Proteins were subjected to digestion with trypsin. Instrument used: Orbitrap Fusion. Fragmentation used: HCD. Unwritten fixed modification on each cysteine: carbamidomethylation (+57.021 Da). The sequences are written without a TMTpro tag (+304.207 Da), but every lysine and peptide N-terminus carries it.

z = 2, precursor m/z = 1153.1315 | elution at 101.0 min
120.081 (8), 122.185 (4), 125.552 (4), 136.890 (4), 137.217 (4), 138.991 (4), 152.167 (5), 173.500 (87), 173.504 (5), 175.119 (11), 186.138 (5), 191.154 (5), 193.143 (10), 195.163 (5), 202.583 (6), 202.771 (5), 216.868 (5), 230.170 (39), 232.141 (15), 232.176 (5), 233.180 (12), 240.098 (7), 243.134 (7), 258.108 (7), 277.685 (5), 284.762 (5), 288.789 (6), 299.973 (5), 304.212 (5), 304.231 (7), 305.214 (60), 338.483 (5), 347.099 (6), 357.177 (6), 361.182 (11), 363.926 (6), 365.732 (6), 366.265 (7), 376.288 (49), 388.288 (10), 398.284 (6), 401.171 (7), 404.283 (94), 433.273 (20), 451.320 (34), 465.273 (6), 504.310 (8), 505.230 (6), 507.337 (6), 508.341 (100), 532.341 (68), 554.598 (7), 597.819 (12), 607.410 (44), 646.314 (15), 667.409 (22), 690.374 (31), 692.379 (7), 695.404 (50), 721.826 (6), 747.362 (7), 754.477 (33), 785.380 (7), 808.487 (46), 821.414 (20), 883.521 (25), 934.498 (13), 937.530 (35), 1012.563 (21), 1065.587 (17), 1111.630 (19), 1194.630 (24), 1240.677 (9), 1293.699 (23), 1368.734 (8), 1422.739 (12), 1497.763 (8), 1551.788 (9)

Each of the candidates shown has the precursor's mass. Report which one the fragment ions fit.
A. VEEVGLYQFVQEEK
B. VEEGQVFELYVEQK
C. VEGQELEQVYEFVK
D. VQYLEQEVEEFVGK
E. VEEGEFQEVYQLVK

D, which is VQYLEQEVEEFVGK. Ion matches (b and y): 2 for A, 2 for B, 2 for C, 20 for D and 2 for E.

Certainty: very high, 99%
Peak annotations:
- 451.320: y1
- 508.341: y2
- 607.410: y3
- 754.477: y4
- 883.521: y5
- 1012.563: y6
- 1111.630: y7
- 1240.677: y8
- 1368.734: y9
- 1497.763: y10
- 404.283: b1
- 532.341: b2
- 695.404: b3
- 808.487: b4
- 937.530: b5
- 1065.587: b6
- 1194.630: b7
- 1293.699: b8
- 1422.739: b9
- 1551.788: b10
- 376.288: a1
- 667.409: a3
- 240.098: int. EQ-H2O
- 243.134: int. LE
- 258.108: int. EQ
- 357.177: int. QEV
- 505.230: int. VEEF
- 120.081: immonium F
- 305.214: intact tag